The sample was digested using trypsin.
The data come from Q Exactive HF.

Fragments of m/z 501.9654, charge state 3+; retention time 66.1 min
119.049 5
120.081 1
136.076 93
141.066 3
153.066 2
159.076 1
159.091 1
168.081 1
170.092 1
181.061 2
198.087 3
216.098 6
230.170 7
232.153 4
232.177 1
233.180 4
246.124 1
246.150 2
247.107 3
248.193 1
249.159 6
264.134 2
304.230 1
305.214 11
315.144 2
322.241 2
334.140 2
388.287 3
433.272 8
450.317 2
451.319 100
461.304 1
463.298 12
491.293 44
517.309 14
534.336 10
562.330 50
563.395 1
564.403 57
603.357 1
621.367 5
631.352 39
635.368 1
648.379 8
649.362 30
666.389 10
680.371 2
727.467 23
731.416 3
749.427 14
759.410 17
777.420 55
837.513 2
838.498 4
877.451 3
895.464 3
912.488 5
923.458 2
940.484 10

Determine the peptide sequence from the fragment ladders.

The precursor is at m/z 501.9654, its charge is 3+, and its neutral mass is 1502.874 Da.

y series, read from the C-terminus, starting from water plus a proton (19.018):
y1 451.319: +432.301 = K(+304.21)
y2 564.403: +113.084 = L/I
y3 727.467: +163.064 = Y
From the last y ion to the whole peptide (MH+): 776.41 = a gap that this step does not resolve

b series | from N-terminus | start H+ (1.007):
b1 491.293: +490.286 = W with the terminal +304.21
b2 562.330: +71.037 = A
b3 649.362: +87.032 = S
b4 777.420: +128.058 = Q
b5 940.484: +163.064 = Y
Spacing between the final b ion and MH+ minus water: 545.39 = possibly K(+304.21) + L/I (order not shown)

Sequence matched: [TMTpro]-WASQYLK[TMTpro] (theoretical mass 1502.874 Da). Telling L from I takes more than these masses.

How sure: 99%
Identified fragments: {"Y immonium": 136.076, "internal AS-18": 141.066, "internal AS": 159.076, "W immonium": 159.091, "internal SQ-18": 198.087, "internal SQ": 216.098, "tag ion": 305.214, "y(1)": 451.319, "a(1)": 463.298, "b(1)": 491.293, "a(2)": 534.336, "b(2)": 562.330, "y(2)": 564.403, "a(3)": 621.367, "b(3)-18": 631.352, "b(3)": 649.362, "y(3)": 727.467, "a(4)": 749.427, "b(4)-18": 759.410, "b(4)": 777.420, "y(4)-18": 837.513, "y(4)-17": 838.498, "a(5)": 912.488, "b(5)-17": 923.458, "b(5)": 940.484}